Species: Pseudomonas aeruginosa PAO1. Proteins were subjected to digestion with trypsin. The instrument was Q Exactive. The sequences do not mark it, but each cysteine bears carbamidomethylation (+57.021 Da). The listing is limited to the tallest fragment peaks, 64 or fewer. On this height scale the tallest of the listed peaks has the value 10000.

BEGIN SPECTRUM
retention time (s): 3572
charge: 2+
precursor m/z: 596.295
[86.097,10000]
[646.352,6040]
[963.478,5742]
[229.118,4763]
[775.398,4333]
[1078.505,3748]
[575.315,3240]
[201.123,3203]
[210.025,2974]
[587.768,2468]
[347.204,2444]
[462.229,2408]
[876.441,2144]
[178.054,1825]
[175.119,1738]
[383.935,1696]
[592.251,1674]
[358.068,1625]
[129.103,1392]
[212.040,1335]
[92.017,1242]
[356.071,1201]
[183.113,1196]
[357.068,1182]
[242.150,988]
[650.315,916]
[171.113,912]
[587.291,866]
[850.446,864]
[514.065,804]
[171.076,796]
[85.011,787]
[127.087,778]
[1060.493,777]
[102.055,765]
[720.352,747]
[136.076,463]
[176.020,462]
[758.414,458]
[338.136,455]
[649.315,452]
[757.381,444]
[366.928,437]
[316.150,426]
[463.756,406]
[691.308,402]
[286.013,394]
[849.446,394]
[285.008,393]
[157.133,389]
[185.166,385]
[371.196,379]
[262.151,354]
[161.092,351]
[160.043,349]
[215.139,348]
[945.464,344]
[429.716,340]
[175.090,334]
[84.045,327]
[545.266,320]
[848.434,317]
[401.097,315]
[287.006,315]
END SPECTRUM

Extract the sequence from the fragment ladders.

The precursor sits at m/z 596.295 with charge 2+, so the neutral mass is 1190.575 Da.

y ions, from the C-terminus, starting at water plus a proton (19.018):
y1 175.119: +156.101 = R
y3 347.204: +172.085 = a gap, perhaps A + T
y4 462.229: +115.025 = D
y5 575.315: +113.086 = L/I
y6 646.352: +71.037 = A
y7 775.398: +129.046 = E
y8 876.441: +101.043 = T
y9 963.478: +87.037 = S
y10 1078.505: +115.027 = D
Remainder from the last y ion to MH+: 113.08 = L/I

Here is the b series, read from the N-terminus and starting from a proton (1.007):
b2 229.118: +228.111 = a gap, perhaps D + L/I, or E + V, or M + P
b3 316.150: +87.032 = S

What the steps support is LDSTEALD{172.085}R; they leave the rest open. I and L are not distinguished.

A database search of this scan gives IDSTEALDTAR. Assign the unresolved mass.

TA accounts for the 172.085 gap (calc. 172.085).
Total: 1190.578 Da calculated, 1190.575 Da from the precursor.

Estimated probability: 0.99
Peak labels: 175.119 y1 | 347.204 y3 | 462.229 y4 | 575.315 y5 | 646.352 y6 | 775.398 y7 | 876.441 y8 | 963.478 y9 | 1078.505 y10 | 229.118 b2 | 316.150 b3 | 757.381 y7-H2O | 429.716 y8-H2O²⁺ | 945.464 y9-H2O | 1060.493 y10-H2O | 201.123 a2 | 587.291 precursor-H2O²⁺ | 84.045 imm(E-H2O) | 86.097 imm(L/I) | 102.055 imm(E)